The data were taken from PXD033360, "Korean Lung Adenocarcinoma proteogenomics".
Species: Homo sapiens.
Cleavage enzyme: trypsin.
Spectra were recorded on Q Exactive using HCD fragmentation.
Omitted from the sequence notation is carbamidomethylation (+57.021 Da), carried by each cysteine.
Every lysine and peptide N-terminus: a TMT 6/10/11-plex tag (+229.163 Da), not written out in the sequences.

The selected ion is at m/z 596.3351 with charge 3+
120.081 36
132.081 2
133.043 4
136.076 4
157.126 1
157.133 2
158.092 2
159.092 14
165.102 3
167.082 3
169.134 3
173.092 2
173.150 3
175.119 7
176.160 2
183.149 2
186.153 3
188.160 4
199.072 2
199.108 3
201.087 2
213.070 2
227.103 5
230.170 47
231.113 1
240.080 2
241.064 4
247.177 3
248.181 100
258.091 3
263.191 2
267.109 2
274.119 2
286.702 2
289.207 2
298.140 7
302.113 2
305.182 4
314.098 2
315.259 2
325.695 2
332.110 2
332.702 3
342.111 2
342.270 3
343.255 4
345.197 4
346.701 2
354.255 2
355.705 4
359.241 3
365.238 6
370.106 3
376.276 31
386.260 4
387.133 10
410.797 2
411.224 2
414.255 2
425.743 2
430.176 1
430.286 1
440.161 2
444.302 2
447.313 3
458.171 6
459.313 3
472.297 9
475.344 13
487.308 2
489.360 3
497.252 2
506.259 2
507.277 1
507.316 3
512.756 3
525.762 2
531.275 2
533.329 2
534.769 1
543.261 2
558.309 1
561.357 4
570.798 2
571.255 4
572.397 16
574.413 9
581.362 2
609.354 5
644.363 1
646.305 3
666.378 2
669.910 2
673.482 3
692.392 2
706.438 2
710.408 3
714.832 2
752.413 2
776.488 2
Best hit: IEHTWDGFPVK
Conf.: firm
PTMs: only the fixed ones
Precursor error: +0.8 ppm
Explained intensity: 39%
Bond coverage: 9 of 10
Protein match: UPF0462 protein C4orf33 (C4orf33, Q8N1A6)
Residues: 5-15
Organism: Homo sapiens
Order taken from the database: W5-D6
Ion assignments: 120.081 = imm. F | 159.092 = imm. W | 230.170 = cleaved tag | 286.702 = y3 2+ | 305.182 = b3 2+ | 315.259 = a1 | 343.255 = b1 | 346.701 = b4-H2O 2+ | 355.705 = b4 2+ | 376.276 = y1 | 444.302 = a2 | 472.297 = b2 | 475.344 = y2 | 497.252 = b6-H2O 2+ | 506.259 = b6 2+ | 525.762 = b7-H2O 2+ | 534.769 = b7 2+ | 572.397 = y3 | 581.362 = a3 | 609.354 = b3 | 692.392 = b4-H2O | 710.408 = b4 | 776.488 = y5